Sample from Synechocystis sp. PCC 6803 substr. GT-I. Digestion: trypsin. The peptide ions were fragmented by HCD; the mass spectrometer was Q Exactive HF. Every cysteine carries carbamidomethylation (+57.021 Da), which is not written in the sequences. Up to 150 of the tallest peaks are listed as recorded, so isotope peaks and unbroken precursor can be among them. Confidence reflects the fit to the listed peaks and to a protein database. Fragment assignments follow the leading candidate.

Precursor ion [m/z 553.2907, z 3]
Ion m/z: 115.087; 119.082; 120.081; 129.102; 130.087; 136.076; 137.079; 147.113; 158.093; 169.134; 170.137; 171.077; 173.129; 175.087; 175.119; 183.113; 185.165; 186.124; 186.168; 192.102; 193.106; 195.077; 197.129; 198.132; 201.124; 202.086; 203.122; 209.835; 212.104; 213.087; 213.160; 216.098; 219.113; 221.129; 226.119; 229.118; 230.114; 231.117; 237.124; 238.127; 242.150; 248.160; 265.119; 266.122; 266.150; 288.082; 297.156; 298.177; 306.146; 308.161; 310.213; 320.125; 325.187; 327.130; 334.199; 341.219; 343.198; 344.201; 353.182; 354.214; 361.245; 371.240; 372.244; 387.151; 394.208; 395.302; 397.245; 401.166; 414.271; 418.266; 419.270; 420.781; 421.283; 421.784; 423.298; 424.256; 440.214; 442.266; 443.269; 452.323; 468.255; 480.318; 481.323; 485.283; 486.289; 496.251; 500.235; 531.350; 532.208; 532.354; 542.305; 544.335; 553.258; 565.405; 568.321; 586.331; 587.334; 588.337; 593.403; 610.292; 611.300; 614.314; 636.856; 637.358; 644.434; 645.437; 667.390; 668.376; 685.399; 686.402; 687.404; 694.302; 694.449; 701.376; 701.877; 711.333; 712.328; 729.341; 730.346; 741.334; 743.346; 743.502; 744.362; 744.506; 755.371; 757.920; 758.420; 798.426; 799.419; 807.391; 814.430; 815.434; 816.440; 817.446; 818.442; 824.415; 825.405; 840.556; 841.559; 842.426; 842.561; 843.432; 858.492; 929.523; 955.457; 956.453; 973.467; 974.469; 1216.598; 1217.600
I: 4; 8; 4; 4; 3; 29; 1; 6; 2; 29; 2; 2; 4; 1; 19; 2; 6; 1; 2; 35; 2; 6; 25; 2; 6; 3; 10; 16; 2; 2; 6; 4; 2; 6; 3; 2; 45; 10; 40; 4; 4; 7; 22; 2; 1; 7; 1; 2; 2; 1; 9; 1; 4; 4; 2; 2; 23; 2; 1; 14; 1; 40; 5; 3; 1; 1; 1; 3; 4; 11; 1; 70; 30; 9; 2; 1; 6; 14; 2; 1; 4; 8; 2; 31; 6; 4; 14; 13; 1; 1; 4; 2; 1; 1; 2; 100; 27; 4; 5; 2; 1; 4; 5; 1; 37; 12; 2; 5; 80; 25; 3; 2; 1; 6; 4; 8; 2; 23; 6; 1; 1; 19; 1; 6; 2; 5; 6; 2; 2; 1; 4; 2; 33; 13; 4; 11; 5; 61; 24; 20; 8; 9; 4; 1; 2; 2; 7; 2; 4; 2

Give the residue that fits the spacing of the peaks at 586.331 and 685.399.
The gap is 99.068, which matches valine (V), residue mass 99.068.

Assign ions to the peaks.
175.119 is y1; 371.240 is y3; 186.124 is y3(2+); 485.283 is y4; 586.331 is y5; 685.399 is y6; 816.440 is y7; 929.523 is y8; 1216.598 is y11; 230.114 is b2; 343.198 is b3; 442.266 is b4; 614.314 is b6; 729.341 is b7; 842.426 is b8; 973.467 is b9; 158.093 is y1-NH3; 354.214 is y3-NH3; 468.255 is y4-NH3; 568.321 is y5-H2O; 667.390 is y6-H2O; 668.376 is y6-NH3; 334.199 is y6-H2O(2+); 798.426 is y7-H2O; 799.419 is y7-NH3; 212.104 is b2-H2O; 213.087 is b2-NH3; 325.187 is b3-H2O; 424.256 is b4-H2O; 711.333 is b7-H2O; 824.415 is b8-H2O; 825.405 is b8-NH3; 955.457 is b9-H2O; 414.271 is a4; 814.430 is a8; 169.134 is int PV-CO; 173.129 is int VT-CO; 183.113 is int VT-H2O; 185.165 is int LV-CO; 197.129 is int PV; 201.124 is int VT; 203.122 is int MV-CO; 213.160 is int LV; 216.098 is int TN; 229.118 is int DL; 231.117 is int MV; 242.150 is int QL; 288.082 is int GDD; 341.219 is int QLV; 344.201 is int LMV; 387.151 is int VGDD; 401.166 is int GDDL; 170.137 is int PV-CO 13C; 186.168 is int LV-CO 13C; 198.132 is int PV 13C; 372.244 is y3 13C; 443.269 is b4 13C; 486.289 is y4 13C; 587.334 is y5 13C; 588.337 is y5 13C2; 686.402 is y6 13C; 730.346 is b7 13C; 815.434 is a8 13C; 817.446 is y7 13C; 818.442 is y7 13C2; 843.432 is b8 13C; 956.453 is b9-H2O 13C; 974.469 is b9 13C; 1217.600 is y11 13C

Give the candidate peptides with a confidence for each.
TQLVGDDLMVTNPVR [99%]
Likely co-fragmented peptide: YTPVLLGITK/2 at m/z 552.84, with 147.113 is y1; 248.160 is y2; 265.119 is b2; 361.245 is y3; 418.266 is y4; 531.350 is y5; 644.434 is y6; 687.404 is b6; 743.502 is y7; 840.556 is y8